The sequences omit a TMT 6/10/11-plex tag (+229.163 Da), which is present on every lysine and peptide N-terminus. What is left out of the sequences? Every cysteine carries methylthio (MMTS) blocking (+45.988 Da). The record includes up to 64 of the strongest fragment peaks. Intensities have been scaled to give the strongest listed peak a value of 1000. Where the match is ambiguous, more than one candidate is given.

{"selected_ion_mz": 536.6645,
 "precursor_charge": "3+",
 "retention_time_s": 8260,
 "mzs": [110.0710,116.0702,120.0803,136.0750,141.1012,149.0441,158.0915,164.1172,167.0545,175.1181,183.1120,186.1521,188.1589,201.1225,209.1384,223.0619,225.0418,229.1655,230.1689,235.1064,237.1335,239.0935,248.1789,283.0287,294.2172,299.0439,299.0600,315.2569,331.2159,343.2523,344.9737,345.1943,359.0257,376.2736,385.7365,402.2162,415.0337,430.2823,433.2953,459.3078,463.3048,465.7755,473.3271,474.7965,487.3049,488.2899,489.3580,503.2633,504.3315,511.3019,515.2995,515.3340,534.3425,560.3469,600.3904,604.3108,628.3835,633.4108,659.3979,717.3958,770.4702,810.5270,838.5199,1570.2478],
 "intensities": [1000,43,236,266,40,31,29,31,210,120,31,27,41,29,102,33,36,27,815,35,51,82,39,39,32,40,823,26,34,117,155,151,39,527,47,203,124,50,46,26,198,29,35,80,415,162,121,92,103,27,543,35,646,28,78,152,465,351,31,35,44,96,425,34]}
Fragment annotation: y1 +K at 376.2736 | y2 +S at 463.3048 | y3 +A at 534.3425 | y4 +V at 633.4108 | y5 +H at 770.4702 | y5^2 at 385.7365 | b1 +D at 345.1943 | b2 +G at 402.2162 | b3 +L at 515.2995 | b4 +L at 628.3835 | b6 +PL at 838.5199 | b7^2 +H at 488.2899 | a3 at 487.3049 | a4 at 600.3904 | a6 at 810.5270 | HV-CO internal at 209.1384 | HV internal at 237.1335 | imm H at 110.0710 | whole tag at 230.1689
Best match: DGLLPLHVASK
Match probability: 99%
Chemical formula: C68[13C]8H128N16[15N]2O19
Theoretical neutral mass: 1606.9812 Da
Mass error: -5.9 ppm
Cleavages seen: 9 of 10
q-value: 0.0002
Residues whose order the peaks leave open: P5-L6

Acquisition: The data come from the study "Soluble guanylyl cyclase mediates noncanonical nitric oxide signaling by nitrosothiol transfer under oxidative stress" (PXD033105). The study's record names Mus musculus and Rattus norvegicus. The proteins were cleaved with trypsin. The spectra were recorded on Q Exactive HF.